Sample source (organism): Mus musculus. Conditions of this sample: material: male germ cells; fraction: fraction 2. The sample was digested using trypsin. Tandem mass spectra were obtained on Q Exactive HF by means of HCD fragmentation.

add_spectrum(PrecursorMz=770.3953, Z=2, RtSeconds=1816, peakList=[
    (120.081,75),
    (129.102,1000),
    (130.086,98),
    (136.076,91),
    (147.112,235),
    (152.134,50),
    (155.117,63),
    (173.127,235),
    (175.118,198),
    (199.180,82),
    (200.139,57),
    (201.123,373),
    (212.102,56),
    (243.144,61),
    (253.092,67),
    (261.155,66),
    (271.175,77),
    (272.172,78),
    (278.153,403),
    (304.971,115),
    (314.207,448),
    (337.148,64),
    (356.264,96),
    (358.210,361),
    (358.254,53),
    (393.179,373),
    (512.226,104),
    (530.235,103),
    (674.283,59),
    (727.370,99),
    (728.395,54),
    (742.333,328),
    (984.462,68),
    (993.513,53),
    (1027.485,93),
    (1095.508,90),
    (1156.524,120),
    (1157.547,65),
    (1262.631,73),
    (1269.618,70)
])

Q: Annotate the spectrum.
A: y_1-H2O 129.10, y_1-NH3 130.09, y_1 147.11, b_2 200.14, b_3 271.18, y_2 278.15, y_3 393.18, y_4-H2O 512.23, y_4 530.24, b_10-NH3 993.51, y_9 1027.49, y_10 1156.52, b_12 1262.63, y_11 1269.62

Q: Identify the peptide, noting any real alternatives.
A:
#1 KAALEAQNALHN[Deamidated]MK [near certain]

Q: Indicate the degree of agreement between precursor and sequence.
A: The theoretical m/z is 770.4010, which gives an error of -7.4 ppm.